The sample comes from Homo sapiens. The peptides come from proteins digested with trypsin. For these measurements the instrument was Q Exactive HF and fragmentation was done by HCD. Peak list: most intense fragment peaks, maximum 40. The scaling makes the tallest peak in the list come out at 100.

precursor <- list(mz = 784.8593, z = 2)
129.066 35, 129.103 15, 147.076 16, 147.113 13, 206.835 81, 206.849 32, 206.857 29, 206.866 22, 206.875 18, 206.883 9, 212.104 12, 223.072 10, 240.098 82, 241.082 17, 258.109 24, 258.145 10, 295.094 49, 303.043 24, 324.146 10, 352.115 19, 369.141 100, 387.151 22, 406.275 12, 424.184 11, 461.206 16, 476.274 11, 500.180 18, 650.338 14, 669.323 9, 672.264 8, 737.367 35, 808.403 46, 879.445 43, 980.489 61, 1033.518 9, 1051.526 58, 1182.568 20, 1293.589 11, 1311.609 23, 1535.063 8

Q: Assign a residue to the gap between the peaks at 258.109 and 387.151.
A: The gap is 129.042, which matches glutamate (E), residue mass 129.043.

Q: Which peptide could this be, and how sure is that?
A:
1. EQEMATAASSSSLEK: 99%

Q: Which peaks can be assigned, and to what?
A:
  369.141 b3-H2O+
  240.098 b2-H2O+
  980.489 y10+
  1051.526 y11+
  808.403 y8+
  879.445 y9+
  737.367 y7+
  258.109 b2+
  1311.609 y13+
  387.151 b3+
  1182.568 y12+
  500.180 b4-H2O+
  241.082 b2-NH3+
  129.103 y1-H2O+
  650.338 y6+
  147.113 y1+
  1293.589 y13-H2O+
  476.274 y4+
  258.145 y2-H2O+
  1033.518 y11-H2O+
  672.264 b6-H2O+

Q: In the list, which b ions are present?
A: b2 and b3.